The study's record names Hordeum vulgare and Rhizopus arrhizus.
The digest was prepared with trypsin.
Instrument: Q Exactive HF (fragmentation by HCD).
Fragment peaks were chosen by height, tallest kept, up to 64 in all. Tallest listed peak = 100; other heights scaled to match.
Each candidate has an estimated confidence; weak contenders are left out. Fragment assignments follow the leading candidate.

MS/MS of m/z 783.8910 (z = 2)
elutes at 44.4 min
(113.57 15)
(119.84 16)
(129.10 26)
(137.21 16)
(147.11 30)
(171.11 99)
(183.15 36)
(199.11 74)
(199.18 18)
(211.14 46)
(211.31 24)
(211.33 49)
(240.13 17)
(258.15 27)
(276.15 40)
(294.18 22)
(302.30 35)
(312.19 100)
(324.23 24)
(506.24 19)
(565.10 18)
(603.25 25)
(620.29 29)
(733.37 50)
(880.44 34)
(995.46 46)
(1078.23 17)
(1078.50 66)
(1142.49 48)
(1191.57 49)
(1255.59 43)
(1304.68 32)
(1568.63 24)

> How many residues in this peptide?
Length: 13 residues.

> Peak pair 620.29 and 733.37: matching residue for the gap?
The difference is 113.08, which corresponds to leucine or isoleucine (L/I), residue mass 113.08.

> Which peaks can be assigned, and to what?
y1	147.11
y2	276.15
y4	506.24
y5	620.29
y6	733.37
y7	880.44
y8	995.46
y9	1142.49
y10	1255.59
b2	199.11
b3	312.19
y1-18	129.10
y2-18	258.15
y5-17	603.25
y9-64	1078.50
y11-64	1304.68
b3-18	294.18
a2	171.11
int. PL-28	183.15
int. PL	211.14
int. PLL	324.23

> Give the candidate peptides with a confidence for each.
TPLLM(ox)DFLNTEEK (near certain, 99%)

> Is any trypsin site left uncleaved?
No missed sites.

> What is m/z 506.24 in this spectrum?
The peak at m/z 506.24 is assigned to y4, which represents the last 4 residues (TEEK), charge 1+.

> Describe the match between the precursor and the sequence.
Taking 783.8896 as the calculated m/z, the error equals +1.7 ppm.